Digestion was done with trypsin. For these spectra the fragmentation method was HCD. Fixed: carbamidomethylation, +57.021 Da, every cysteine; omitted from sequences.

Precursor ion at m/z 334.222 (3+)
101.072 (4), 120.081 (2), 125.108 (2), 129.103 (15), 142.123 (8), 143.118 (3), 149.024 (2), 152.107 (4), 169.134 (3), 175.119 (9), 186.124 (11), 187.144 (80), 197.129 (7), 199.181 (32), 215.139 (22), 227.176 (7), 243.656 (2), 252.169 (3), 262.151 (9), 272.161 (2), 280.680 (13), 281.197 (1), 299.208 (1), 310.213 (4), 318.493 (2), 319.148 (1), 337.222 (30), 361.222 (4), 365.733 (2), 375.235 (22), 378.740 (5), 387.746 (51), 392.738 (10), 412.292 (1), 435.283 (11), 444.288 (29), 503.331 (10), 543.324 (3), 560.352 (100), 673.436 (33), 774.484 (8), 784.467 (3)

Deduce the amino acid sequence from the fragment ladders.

The uncharged mass of the precursor at m/z 334.222 (3+) is 999.644 Da.

Reading the y ions from the C-terminus, with water plus a proton (19.018) as the start:
y1 175.119: +156.101 = R
y2 262.151: +87.032 = S
y3 375.235: +113.084 = L/I
y4 503.331: +128.096 = K
y5 560.352: +57.021 = G
y6 673.436: +113.084 = L/I
y7 774.484: +101.048 = T
From the last y ion to the whole peptide (MH+): 226.17 = possibly L/I + L/I

What the steps support is <gap 226.17>TLGKLSR; they leave the rest open. Each L may be isoleucine.

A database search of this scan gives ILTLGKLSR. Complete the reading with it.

226.17: IL, 226.168 by calculation
Its calculated mass is 999.644 Da, and the precursor gives 999.644.

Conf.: 0.99
Interpreted peaks:
175.119,y1
262.151,y2
375.235,y3
503.331,y4
252.169,y4++
560.352,y5
280.680,y5++
673.436,y6
337.222,y6++
774.484,y7
387.746,y7++
444.288,y8++
227.176,b2
243.656,y4-NH3++
543.324,y5-NH3
378.740,y7-H2O++
435.283,y8-H2O++
310.213,b3-H2O
199.181,a2
186.124,int(GK)
187.144,int(LT-CO)
197.129,int(LT-H2O)
215.139,int(LT)
272.161,int(TLG)
299.208,int(LGK)
412.292,int(LGKL)